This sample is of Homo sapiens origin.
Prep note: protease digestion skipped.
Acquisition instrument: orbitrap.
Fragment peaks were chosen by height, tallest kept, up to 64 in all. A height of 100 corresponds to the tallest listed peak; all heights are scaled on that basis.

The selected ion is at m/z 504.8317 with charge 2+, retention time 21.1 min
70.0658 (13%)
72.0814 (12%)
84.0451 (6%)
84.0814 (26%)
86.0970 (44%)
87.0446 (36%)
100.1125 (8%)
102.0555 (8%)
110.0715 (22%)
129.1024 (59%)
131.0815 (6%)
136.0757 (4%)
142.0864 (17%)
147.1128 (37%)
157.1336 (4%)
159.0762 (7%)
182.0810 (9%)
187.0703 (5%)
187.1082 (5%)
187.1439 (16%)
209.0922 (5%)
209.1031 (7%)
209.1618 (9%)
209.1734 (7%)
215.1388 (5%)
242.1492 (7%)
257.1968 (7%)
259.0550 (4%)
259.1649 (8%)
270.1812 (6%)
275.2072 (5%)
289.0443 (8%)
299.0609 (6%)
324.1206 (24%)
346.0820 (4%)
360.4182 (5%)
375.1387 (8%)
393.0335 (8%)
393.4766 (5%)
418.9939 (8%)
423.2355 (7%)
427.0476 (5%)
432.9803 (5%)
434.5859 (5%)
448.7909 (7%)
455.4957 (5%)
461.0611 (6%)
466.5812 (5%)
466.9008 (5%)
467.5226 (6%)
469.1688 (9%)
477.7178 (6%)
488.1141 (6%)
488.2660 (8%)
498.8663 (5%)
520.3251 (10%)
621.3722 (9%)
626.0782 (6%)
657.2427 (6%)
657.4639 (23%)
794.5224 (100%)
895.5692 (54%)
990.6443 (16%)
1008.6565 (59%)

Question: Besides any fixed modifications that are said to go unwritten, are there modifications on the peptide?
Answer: No.

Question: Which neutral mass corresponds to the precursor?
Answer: Take the m/z, subtract 1.00728, multiply what remains by 2, and you get 1007.649 Da.

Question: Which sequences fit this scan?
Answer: ITHAVVIKK
Estimated confidence: high, 99%

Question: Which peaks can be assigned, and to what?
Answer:
147.1128 y1
275.2072 y2
657.4639 y6
794.5224 y7
895.5692 y8
215.1388 b2
423.2355 b4
621.3722 b6
129.1024 y1-H2O
257.1968 y2-H2O
187.1439 a2
1008.6565 p
270.1812 AVV internal
72.0814 immonium V
84.0814 immonium K-NH3
86.0970 immonium L/I
110.0715 immonium H

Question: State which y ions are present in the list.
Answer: y1, y2, y6, y7 and y8.

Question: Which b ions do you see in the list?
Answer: b2, b4 and b6.

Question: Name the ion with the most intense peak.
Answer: The peak at m/z 794.5224 is y7: the last 7 residues (HAVVIKK), charge 1+.

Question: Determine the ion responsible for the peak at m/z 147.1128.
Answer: m/z: 147.1128 | Ion: y1 | Description: the last residue (K), charge 1+